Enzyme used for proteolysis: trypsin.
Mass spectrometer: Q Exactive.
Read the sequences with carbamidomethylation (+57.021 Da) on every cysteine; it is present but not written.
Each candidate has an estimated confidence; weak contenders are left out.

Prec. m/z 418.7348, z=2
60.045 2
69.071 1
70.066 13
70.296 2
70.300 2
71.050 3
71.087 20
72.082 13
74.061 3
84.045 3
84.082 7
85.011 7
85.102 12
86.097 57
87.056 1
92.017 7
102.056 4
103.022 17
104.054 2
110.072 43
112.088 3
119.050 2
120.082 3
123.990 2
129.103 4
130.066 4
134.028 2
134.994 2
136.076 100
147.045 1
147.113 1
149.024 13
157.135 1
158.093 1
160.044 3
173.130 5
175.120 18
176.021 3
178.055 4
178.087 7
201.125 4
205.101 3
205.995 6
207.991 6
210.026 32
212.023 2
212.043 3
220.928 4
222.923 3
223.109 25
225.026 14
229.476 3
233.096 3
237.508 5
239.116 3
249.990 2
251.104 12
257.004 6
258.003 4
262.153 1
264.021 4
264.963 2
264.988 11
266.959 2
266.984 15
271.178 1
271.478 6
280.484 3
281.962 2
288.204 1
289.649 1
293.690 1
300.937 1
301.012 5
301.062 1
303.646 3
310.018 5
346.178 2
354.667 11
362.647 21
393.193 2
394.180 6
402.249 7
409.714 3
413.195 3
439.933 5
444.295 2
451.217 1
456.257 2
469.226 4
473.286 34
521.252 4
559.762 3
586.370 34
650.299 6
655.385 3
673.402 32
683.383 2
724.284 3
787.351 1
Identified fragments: y1+ at 175.120; y2+ at 288.204; y3+ at 402.249; y4+ at 473.286; y5+ at 586.370; y5++ at 293.690; y6+ at 673.402; b2+ at 251.104; y1-NH3+ at 158.093; y2-NH3+ at 271.178; y4-NH3+ at 456.257; b2-H2O+ at 233.096; b3-H2O+ at 346.178; a2+ at 223.109; SI-CO internal at 173.130; SI internal at 201.125; imm. S at 60.045; imm. L/I at 86.097; imm. N at 87.056; imm. R-NH3 at 112.088; imm. Y at 136.076
Top hit: YSIANLR [near certain, 99%]
Modified residues: none; Formula: C37H61N11O11; Calculated mass: 835.4552 Da; Intensity explained: 43%; Cleavages seen: 6 of 6; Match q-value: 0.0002; Measured neutral mass: 835.455 Da